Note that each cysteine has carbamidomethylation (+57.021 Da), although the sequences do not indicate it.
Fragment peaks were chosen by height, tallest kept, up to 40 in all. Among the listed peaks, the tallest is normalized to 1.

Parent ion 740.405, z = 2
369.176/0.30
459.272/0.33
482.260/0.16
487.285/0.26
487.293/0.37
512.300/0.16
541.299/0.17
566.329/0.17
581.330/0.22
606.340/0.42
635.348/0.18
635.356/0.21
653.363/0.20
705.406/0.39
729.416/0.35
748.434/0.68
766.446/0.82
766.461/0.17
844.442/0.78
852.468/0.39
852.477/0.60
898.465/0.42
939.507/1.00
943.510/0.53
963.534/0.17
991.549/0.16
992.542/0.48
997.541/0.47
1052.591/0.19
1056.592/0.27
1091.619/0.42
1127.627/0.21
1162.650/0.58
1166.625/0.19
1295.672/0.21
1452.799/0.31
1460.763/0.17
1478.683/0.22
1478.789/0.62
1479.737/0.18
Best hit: AIENLSFVFGLNR 0.99
Formula: C68H106N18O19 | Calculated monoisotopic mass: 1478.7882 Da | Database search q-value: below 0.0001 | Neutral mass: 1478.795 Da
Interpreted peaks:
369.176/0.30 = ?
459.272/0.33 = y4
482.260/0.16 = ?
487.285/0.26 = ?
487.293/0.37 = ?
512.300/0.16 = ?
541.299/0.17 = b5
566.329/0.17 = ?
581.330/0.22 = ?
606.340/0.42 = y5
635.348/0.18 = ?
635.356/0.21 = ?
653.363/0.20 = ?
705.406/0.39 = y6
729.416/0.35 = ?
748.434/0.68 = ?
766.446/0.82 = ?
766.461/0.17 = ?
844.442/0.78 = ?
852.468/0.39 = ?
852.477/0.60 = y7
898.465/0.42 = ?
939.507/1.00 = y8
943.510/0.53 = ?
963.534/0.17 = ?
991.549/0.16 = ?
992.542/0.48 = ?
997.541/0.47 = ?
1052.591/0.19 = y9
1056.592/0.27 = ?
1091.619/0.42 = ?
1127.627/0.21 = ?
1162.650/0.58 = ?
1166.625/0.19 = y10
1295.672/0.21 = y11
1452.799/0.31 = ?
1460.763/0.17 = ?
1478.683/0.22 = ?
1478.789/0.62 = ?
1479.737/0.18 = ?

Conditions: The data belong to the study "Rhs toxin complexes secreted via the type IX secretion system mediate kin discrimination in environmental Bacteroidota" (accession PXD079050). This one is from Chryseobacterium nematophagum. The sample: material: culture supernatant (secreted proteins); time: overnight culture; extract: TCA precipitation. Proteins were cut into peptides with trypsin. The instrument used was timsTOF HT.